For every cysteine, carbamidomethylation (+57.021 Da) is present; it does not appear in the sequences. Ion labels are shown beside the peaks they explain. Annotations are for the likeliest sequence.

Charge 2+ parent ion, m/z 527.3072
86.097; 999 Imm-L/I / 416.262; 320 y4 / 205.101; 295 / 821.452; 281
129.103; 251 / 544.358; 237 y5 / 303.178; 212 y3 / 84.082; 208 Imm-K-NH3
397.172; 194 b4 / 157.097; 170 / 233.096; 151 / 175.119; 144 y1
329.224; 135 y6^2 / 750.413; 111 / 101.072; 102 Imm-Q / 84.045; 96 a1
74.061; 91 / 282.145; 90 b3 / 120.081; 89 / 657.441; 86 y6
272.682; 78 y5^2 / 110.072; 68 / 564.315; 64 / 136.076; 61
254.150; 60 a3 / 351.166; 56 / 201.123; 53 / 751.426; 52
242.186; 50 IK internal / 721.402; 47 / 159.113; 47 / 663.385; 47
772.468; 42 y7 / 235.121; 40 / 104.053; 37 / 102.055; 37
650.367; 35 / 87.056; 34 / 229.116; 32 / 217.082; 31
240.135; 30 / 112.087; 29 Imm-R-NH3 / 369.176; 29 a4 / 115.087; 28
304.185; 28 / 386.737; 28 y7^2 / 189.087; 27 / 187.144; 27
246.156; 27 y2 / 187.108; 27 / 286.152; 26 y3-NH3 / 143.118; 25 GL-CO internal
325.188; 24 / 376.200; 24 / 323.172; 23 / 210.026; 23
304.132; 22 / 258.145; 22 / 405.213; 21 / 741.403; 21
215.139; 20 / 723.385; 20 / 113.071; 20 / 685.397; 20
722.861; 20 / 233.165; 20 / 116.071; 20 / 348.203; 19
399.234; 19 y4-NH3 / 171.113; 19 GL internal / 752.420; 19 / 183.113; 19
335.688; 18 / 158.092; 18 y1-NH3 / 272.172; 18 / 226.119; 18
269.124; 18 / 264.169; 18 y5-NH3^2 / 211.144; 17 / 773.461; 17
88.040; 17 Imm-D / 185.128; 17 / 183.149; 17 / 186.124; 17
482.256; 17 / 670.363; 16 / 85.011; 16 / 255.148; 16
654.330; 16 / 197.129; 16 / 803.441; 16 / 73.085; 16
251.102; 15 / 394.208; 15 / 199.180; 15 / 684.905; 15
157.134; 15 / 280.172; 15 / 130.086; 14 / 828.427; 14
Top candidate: [-17.0265]-QGLDIKLGAR [0.99]
Monoisotopic mass: 1052.5978 Da
Error: +1.9 ppm
Backbone bonds with an ion: 7 of 9
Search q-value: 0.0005
Observed mass: 1052.600 Da
Residues the ladder does not order: Q1-L3

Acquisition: Protein digestion was performed with trypsin. Acquisition details: instrument Q Exactive HF, fragmentation HCD.